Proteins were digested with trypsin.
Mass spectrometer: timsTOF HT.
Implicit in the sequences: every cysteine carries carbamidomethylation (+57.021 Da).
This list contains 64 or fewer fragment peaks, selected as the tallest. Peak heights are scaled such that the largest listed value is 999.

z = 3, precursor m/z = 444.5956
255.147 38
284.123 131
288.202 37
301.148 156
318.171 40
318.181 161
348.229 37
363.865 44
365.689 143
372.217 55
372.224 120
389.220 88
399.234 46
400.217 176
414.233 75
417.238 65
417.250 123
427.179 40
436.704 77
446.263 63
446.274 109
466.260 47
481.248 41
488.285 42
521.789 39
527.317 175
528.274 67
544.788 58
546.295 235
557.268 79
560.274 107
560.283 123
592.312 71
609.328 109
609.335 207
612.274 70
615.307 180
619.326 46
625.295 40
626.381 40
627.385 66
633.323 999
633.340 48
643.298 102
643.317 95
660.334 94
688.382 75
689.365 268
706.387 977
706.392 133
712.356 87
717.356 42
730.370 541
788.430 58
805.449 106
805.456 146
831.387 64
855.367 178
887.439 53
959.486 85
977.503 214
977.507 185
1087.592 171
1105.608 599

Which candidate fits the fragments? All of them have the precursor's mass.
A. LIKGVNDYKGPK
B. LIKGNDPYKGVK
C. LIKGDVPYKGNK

Candidate C. Series b and y, matched ions: 2 for A, 2 for B and 9 for C.

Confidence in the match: 99%
Labelled peaks: y(3)-NH3 = 301.148; y(3) = 318.181; PYK internal = 389.220; KGDV internal = 400.217; IKGD internal = 414.233; y(4) = 446.274; VPYK internal = 488.285; b(5) = 527.317; y(10)-NH3^2 = 544.788; PYKGN internal = 560.283; y(5)-NH3 = 592.312; y(5) = 609.335; b(6) = 626.381; y(6)-NH3 = 689.365; y(6) = 706.387; y(7)-NH3 = 788.430; y(7) = 805.456; y(9)-H2O = 959.486; y(9) = 977.503; y(10)-H2O = 1087.592; y(10) = 1105.608